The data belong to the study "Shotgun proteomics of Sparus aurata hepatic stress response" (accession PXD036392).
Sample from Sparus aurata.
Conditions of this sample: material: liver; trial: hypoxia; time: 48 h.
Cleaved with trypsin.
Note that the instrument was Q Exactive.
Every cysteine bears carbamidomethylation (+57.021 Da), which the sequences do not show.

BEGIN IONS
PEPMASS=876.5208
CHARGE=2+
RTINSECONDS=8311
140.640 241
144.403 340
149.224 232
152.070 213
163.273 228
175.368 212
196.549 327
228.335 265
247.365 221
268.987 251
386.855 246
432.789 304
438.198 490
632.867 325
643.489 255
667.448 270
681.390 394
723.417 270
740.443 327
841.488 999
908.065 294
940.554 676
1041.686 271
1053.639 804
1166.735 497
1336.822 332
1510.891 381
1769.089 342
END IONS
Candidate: QLSSGLLLVTGPLALNR - fairly confident
Elemental formula: C78H138N22O23
Calculated mass: 1751.0305 Da
Intensity explained: 42%
From protein: Large ribosomal subunit protein eL6 (RPL6, A0A671YLF6)
Protein positions: 173-189
Protein's organism: Sparus aurata
Peak labels: b7-H2O 681.390 | y7-NH3 723.417 | y7 740.443 | y8 841.488 | y9 940.554 | y10 1053.639 | y13 1336.822 | y15 1510.891